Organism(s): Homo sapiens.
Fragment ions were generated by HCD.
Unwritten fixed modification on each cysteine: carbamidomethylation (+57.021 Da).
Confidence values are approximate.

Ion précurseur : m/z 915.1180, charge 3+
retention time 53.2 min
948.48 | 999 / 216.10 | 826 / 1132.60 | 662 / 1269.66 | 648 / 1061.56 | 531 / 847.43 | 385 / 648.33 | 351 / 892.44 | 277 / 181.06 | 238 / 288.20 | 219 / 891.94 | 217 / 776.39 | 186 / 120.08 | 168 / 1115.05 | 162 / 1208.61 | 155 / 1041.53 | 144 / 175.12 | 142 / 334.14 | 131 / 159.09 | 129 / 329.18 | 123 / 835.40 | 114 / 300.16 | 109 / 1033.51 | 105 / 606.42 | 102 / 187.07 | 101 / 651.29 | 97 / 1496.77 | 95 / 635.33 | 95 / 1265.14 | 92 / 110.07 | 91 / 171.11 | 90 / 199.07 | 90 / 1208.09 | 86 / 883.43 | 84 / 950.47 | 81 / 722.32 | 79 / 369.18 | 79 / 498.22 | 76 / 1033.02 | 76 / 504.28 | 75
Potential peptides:
1. SQLGEFWLGNDNIHALTAQGSSELR: very strong, 99%
Calculated mass: 2742.3362 Da
Explained intensity: 87%
Backbone bonds with an ion: 16 of 24
Protein match: Ficolin-1 (FCN1, O00602)
Position in protein: 181-205
Neutral mass: 2742.332 Da
Stretches of unproven order: S1-Q2, G4-E5, W7-L8, G9-D11, N12-I13, G20-S21, S22-E23
Identified fragments: 175.12 y1; 288.20 y2; 504.28 y4; 648.33 y6; 776.39 y7; 847.43 y8; 948.48 y9; 1061.56 y10; 1132.60 y11; 1269.66 y12; 635.33 y12++; 1496.77 y14; 891.94 y17++; 1041.53 y19++; 1115.05 y20++; 1208.09 y22++; 216.10 b2; 329.18 b3; 883.43 y17-NH3++; 1033.02 y19-NH3++; 199.07 b2-NH3; 369.18 b4-NH3; 498.22 b5-NH3; 171.11 LG internal; 187.07 GE internal; 300.16 LGE internal; 110.07 imm. H; 120.08 imm. F; 159.09 imm. W; 892.44 y17++ M+1; 1033.51 y19-NH3++ M+1